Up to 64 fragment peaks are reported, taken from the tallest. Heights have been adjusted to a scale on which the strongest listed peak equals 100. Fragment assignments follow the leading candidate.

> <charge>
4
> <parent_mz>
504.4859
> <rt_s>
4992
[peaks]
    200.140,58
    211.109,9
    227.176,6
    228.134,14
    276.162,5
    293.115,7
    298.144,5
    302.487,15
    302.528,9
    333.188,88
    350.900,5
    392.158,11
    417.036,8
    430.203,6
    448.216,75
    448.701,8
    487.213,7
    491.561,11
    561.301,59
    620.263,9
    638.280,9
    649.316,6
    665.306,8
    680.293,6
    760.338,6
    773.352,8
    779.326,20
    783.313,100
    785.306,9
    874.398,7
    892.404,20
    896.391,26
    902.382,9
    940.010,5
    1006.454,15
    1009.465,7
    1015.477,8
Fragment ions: a2 at 200.140, b2-NH3 at 211.109, LL internal at 227.176, b2 at 228.134, y2 at 276.162, YE internal at 293.115, y3 at 333.188, y6²⁺ at 392.158, y4-H2O at 430.203, y4 at 448.216, y7²⁺ at 448.701, NEKD internal at 487.213, y5 at 561.301, y6 at 783.313, y7 at 896.391, b8 at 1006.454, y8 at 1009.465
Best hit: NLNEKDYELLC[+119.0041]LDGTR (confidence 90%)
Molecular formula: C83H135N23O31S2; Calculated monoisotopic mass: 2013.9136 Da; Cleavages seen: 8 of 15; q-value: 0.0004; From protein: Serotransferrin (TF, P02787); Protein positions: 572-587; Precursor neutral mass: 2013.914 Da; Order not shown by the fragments: N1-L2, N3-E8, T15-R16

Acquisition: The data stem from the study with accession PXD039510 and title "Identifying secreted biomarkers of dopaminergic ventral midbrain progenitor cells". The sample was obtained from Homo sapiens. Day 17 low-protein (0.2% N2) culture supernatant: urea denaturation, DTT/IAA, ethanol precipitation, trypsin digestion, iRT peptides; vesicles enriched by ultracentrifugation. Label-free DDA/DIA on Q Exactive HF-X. Recorded for this sample: method: label-free LC-MS/MS, Q Exactive HF-X. The proteins were cleaved with trypsin. Fragmentation | HCD.